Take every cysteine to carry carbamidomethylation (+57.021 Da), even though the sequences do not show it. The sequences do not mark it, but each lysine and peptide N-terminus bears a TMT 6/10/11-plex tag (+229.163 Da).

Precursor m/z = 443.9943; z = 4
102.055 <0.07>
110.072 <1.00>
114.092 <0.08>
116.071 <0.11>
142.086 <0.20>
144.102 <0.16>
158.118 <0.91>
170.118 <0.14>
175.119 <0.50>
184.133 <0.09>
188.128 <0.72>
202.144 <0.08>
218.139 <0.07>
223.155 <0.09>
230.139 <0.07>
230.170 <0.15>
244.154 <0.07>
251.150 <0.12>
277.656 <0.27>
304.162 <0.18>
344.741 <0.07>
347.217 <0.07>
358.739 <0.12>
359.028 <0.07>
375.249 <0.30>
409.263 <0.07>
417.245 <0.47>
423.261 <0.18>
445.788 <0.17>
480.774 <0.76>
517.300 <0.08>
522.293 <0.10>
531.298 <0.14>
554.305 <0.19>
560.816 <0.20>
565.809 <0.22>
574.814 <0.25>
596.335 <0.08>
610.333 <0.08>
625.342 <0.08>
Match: KEQ[Deamidated]DTSAHLER - 98%
Mods: deamidation on Q3 | Elemental formula: C69[13C]8H127N19[15N]2O26 | Intensity explained: 56% | Backbone bonds with an ion: 9 of 10 | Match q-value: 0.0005 | Measured neutral mass: 1771.948 Da | Residues the ladder does not order: K1-E2
Assigned peaks: 175.119 -> y1, 304.162 -> y2, 417.245 -> y3, 554.305 -> y4, 277.656 -> y4^2+, 625.342 -> y5, 358.739 -> b2^2+, 423.261 -> b3^2+, 480.774 -> b4^2+, 531.298 -> b5^2+, 574.814 -> b6^2+, 610.333 -> b7^2+, 522.293 -> b5-18^2+, 565.809 -> b6-18^2+, 223.155 -> internal-HL-28, 251.150 -> internal-HL, 102.055 -> E immonium, 110.072 -> H immonium, 230.170 -> intact tag

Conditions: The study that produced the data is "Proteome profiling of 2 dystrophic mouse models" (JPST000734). In terms of species, the sample is from Mus musculus. Sample details: strain: C57BL/6 background; material: tibialis anterior muscle; health: mixed: healthy and Duchenne muscular dystrophy models; multiplexed genotypes: wild type, mdx, mdx52 (3 mice each); fraction: IEF fraction 68. Digestion was done with trypsin. These are HCD spectra acquired on Q Exactive.